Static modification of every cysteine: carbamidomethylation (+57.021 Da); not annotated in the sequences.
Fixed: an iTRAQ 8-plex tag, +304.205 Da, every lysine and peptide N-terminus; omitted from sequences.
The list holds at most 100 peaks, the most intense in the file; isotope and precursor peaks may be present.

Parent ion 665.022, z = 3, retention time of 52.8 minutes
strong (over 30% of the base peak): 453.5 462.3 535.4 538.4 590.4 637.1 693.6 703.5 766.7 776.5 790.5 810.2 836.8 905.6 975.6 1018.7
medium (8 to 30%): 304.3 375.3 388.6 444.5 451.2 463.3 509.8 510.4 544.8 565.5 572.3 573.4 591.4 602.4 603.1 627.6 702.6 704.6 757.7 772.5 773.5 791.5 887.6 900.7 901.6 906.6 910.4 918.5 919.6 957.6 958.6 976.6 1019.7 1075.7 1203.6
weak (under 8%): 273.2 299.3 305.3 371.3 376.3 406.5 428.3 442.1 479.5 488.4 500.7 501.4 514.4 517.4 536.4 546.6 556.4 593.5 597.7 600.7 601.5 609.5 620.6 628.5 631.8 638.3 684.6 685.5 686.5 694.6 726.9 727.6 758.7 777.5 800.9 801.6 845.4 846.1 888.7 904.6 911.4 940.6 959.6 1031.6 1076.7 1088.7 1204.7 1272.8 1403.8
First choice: TELQELGQSLQSAER
Match confidence: almost certain
Modified residues: only the fixed ones; Chemical formula: C76[13C]7H141N24[15N]O31; Intensity explained: 79%; Backbone bonds with an ion: 13 of 14; Protein: Kinesin-like protein (Kif20a, A6J2V3); Protein positions: 745-759; Order taken from the database: L3-Q4
Peak assignments: 905.6 b(5), 637.1 b(9)-H2O^2+, 590.4 y(5), 462.3 y(4), 693.6 b(10)-H2O^2+, 703.5 y(6), 790.5 y(7), 1018.7 b(6), 975.6 y(9), 810.2 b(12)^2+, 453.5 b(5)^2+, 776.5 b(4), 538.4 b(7)^2+, 836.8 b(13)-H2O^2+, 766.7 b(11)^2+, 535.4 b(2), 906.6 b(5) isotope, 918.5 y(8), 1075.7 b(7), 375.3 y(3), 791.5 y(7) isotope, 591.4 y(5) isotope, 957.6 y(9)-H2O, 304.3 y(2), 910.4 b(14)^2+, 573.4 y(5)-NH3, 1019.7 b(6) isotope, 704.6 y(6) isotope, 463.3 y(4) isotope, 976.6 y(9) isotope, 757.7 b(11)-H2O^2+, 702.6 b(10)^2+, 919.6 y(8) isotope, 772.5 y(7)-H2O, 1203.6 b(8), 602.4 b(8)^2+, 887.6 b(5)-H2O, 544.8 y(10)^2+, 1076.7 b(7) isotope, 777.5 b(4) isotope, 685.5 y(6)-H2O, 406.5 b(1), 536.4 b(2) isotope, 888.7 b(5)-H2O isotope, 1272.8 b(9)-H2O, 1204.7 b(8) isotope, 488.4 y(9)^2+, 1088.7 y(10), 620.6 a(3), 517.4 b(2)-H2O, 609.5 y(11)^2+, 376.3 y(3) isotope

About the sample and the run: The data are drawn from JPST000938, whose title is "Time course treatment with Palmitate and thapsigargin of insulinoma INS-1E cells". Species: Rattus rattus. Conditions of this sample: material: INS-1E insulinoma cells; strain: INS-1E. Proteins were cut into peptides with trypsin. The fragmentation method was CID, and the measurements were made on LTQ Orbitrap Velos. The fragment scans are low resolution (about ±0.5 m/z).